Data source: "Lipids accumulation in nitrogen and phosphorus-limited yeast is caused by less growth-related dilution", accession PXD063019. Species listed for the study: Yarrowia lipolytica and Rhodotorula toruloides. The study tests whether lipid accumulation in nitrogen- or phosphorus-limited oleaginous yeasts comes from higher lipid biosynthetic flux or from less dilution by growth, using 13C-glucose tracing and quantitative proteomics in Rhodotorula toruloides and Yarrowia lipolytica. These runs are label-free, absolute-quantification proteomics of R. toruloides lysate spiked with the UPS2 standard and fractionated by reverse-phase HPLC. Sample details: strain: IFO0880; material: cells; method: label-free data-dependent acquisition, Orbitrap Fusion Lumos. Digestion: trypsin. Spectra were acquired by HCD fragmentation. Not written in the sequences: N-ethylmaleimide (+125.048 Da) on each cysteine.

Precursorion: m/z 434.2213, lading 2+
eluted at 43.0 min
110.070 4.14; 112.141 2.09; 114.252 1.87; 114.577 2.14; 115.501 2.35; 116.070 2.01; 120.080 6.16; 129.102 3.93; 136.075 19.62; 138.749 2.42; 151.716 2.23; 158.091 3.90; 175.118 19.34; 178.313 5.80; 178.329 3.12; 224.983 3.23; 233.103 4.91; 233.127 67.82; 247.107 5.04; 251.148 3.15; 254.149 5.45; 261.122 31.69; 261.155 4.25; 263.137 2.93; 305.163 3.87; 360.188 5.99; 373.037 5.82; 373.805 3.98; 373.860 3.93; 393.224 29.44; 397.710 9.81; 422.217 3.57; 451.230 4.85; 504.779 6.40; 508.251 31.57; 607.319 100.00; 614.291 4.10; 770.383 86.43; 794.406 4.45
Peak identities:
mz,ion
175.12,y1 +R
393.22,y3 +AF
508.25,y4 +D
607.32,y5 +V
770.38,y6 +Y
261.12,b2 +PY
360.19,b3 +V
158.09,y1-17
305.16,y2-17
233.13,a2
263.14,YV internal
120.08,F immonium
136.08,Y immonium
Peptide call: PYVDAFR
ID confidence: confident
PTMs: none
Elemental formula: C41H58N10O11
Precursor error: -0.7 ppm
Explained intensity: 80%
Cleavages seen: 5 of 6
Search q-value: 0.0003
Observed mass: 866.428 Da
Residues whose order the peaks leave open: A5-F6